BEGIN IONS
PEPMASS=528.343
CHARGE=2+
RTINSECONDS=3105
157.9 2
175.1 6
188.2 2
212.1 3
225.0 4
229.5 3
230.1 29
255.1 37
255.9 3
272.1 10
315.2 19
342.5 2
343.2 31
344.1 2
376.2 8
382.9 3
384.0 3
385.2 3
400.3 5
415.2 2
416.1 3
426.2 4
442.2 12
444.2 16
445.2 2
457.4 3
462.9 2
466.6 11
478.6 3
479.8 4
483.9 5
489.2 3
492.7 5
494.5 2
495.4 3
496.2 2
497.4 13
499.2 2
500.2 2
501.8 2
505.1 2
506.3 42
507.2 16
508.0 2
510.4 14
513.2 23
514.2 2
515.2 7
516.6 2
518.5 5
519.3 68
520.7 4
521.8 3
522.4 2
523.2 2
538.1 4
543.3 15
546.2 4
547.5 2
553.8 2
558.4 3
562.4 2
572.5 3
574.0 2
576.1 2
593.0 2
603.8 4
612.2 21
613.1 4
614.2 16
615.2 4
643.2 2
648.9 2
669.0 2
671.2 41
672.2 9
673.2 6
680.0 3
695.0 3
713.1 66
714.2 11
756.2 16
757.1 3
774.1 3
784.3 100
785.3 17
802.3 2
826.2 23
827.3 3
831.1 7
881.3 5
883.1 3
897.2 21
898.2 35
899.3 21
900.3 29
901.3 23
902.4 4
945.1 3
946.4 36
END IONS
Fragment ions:
y1: 175.1
y2: 272.1
y3: 385.2
y4: 442.2
y5: 513.2
y6: 612.2
y7: 713.1
b1: 343.2
b2: 444.2
b3: 543.3
b4: 614.2
b5: 671.2
b6: 784.3
b7: 881.3
y1-NH3: 157.9
b2-H2O: 426.2
a1: 315.2
a2: 416.1
a3: 515.2
prec-H2O^2+: 519.3
b2 isotope: 445.2
y5 isotope: 514.2
y6 isotope: 613.1
b4 isotope: 615.2
b5 isotope: 672.2
y7 isotope: 714.2
b6 isotope: 785.3
Suggested sequence: [TMT6plex]-LTVAGLPR - very strong
Modifications: a TMT 6/10/11-plex tag on the N-terminus; Chemical formula: C45[13C]4H87N12[15N]O12; Monoisotopic mass: 1054.6702 Da; Share of listed intensity explained: 49%; Bond coverage: 7 of 7; Protein: Neogenin (Neo1, P97798); Residues: 157-164; Stretches of unproven order: none

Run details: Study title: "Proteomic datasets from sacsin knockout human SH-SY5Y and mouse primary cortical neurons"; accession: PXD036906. Organism(s): Mus musculus. Peptides were produced with trypsin as the protease. The method of fragmentation was CID. Fragments were measured at unit resolution, so match them within 0.5 m/z.